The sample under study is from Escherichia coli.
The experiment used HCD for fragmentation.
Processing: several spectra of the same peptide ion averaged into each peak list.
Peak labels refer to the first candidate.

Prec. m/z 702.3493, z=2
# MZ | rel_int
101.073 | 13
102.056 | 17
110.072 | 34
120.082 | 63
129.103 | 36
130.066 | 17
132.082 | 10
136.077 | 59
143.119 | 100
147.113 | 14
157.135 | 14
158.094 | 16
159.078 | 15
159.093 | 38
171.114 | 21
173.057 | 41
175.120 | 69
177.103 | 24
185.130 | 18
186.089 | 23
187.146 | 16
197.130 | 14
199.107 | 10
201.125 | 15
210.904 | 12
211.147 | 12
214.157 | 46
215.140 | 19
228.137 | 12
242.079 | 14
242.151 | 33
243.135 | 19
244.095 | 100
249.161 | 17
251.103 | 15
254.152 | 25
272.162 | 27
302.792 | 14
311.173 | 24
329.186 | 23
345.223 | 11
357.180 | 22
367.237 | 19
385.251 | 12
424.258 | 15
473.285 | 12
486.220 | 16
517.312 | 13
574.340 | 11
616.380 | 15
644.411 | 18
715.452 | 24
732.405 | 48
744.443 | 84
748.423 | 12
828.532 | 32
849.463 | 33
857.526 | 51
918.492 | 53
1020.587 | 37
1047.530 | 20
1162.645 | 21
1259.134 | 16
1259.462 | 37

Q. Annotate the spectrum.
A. {"y1+ +R": 175.120, "y3+ +GL": 345.223, "y5+ +GA": 473.285, "y6+ +T": 574.340, "y8+ +GT": 732.405, "y9+ +W": 918.492, "y10+ +E": 1047.530, "b1+ +(carb)-E": 173.057, "b2+ +A": 244.095, "b3+ +L": 357.180, "b4+ +E": 486.220, "y1-NH3+": 158.094, "a3+": 329.186, "internal GAG": 186.089, "internal AGL": 242.151, "immonium E": 102.056, "immonium W": 159.093}

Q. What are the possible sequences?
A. (carb)-EALEWGTTGAGLR
Estimated confidence: 99%